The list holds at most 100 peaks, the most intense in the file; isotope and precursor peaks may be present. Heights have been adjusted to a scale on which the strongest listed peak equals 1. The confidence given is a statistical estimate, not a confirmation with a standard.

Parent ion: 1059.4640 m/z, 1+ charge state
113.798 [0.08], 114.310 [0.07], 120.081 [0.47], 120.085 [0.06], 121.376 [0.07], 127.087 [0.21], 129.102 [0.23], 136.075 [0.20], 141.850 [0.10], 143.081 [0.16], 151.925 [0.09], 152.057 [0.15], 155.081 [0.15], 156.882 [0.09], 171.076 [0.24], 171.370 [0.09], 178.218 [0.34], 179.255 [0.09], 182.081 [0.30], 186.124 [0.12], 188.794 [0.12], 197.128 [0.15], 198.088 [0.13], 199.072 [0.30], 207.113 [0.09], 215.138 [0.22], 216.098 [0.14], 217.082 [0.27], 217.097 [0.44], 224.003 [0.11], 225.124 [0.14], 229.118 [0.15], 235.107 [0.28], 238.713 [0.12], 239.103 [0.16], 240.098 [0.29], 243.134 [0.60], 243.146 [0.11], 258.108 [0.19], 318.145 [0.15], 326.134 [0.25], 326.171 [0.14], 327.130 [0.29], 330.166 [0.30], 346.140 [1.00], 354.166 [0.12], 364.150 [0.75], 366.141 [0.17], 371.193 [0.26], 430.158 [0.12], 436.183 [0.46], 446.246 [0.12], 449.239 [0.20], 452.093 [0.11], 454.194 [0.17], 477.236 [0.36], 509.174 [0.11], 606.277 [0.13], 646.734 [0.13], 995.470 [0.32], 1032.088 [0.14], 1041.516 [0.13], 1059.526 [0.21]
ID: FSELEQSGY
Probability correct: 99%
PTMs: none; Molecular formula: C47H66N10O18; Error: +1.0 ppm; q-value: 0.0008; Protein match: T-cell surface glycoprotein CD3 epsilon chain (CD3E, P07766); Protein's organism: Homo sapiens; Neutral mass: 1058.457 Da; Order not shown by the fragments: F1-S2
Assignments:
m/z 120.081: Imm-F
m/z 136.075: Imm-Y
m/z 182.081: y1
m/z 207.113: a2
m/z 235.107: b2
m/z 239.103: y2
m/z 326.134: y3
m/z 330.166: internal-SEL
m/z 364.150: b3
m/z 371.193: internal-LEQ
m/z 436.183: y4-H2O
m/z 449.239: a4
m/z 454.194: y4
m/z 477.236: b4
m/z 606.277: b5

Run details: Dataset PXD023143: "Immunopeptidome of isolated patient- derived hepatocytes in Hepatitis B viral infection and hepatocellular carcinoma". Organism of origin: Homo sapiens. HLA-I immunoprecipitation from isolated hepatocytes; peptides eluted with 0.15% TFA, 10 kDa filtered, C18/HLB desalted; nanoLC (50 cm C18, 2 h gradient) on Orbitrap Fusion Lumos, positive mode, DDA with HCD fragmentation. Experimental condition: extract: HLA-I bound peptides (immunoprecipitation). The workflow contained no protease digestion step. Instrument: Orbitrap Fusion Lumos; fragmentation: HCD.